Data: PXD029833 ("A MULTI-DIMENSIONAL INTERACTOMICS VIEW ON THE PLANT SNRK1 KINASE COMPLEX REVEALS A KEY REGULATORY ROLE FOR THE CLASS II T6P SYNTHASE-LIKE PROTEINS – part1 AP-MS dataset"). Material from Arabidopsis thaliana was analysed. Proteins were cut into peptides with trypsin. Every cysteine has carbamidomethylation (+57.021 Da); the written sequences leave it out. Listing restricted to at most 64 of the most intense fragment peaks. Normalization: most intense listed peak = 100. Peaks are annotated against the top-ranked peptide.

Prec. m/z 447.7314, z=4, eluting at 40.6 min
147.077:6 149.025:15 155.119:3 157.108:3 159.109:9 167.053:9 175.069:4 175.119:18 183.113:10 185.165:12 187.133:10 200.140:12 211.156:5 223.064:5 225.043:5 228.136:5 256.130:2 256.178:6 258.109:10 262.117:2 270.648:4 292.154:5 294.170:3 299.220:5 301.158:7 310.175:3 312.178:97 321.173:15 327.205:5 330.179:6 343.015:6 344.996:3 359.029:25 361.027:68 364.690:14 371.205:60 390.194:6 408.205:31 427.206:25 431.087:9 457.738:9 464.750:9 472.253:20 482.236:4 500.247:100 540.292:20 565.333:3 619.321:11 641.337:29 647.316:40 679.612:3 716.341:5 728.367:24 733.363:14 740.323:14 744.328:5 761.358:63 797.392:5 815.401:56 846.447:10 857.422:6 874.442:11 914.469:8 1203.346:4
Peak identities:
mz,ion
175.119,y_1
312.178,y_2
427.206,y_3
540.292,y_4
270.648,y_4²⁺
641.337,y_5
321.173,y_5²⁺
728.367,y_6
364.690,y_6²⁺
815.401,y_7
408.205,y_7²⁺
914.469,y_8
457.738,y_8²⁺
256.178,b_2
371.205,b_3
500.247,b_4
647.316,b_5
761.358,b_6
874.442,b_7
157.108,y_1-H2O
797.392,y_7-H2O
482.236,b_4-H2O
744.328,b_6-NH3
857.422,b_7-NH3
472.253,a_4
619.321,a_5
733.363,a_6
846.447,a_7
200.140,int. NL-CO
228.136,int. NL
262.117,int. FN
327.205,int. NLV
Likeliest peptide: RVDEFNLVSSTIDHR
Estimated confidence: confident
PTMs: none; Chemical formula: C76H122N24O26; Precursor error: +0.2 ppm; Backbone bonds with an ion: 13 of 14; Protein: Isoform 1 of SNF1-related protein kinase catalytic subunit alpha KIN10 (KIN10, Q38997-1); Location: 4-18; Organism: Arabidopsis thaliana; Neutral mass: 1786.896 Da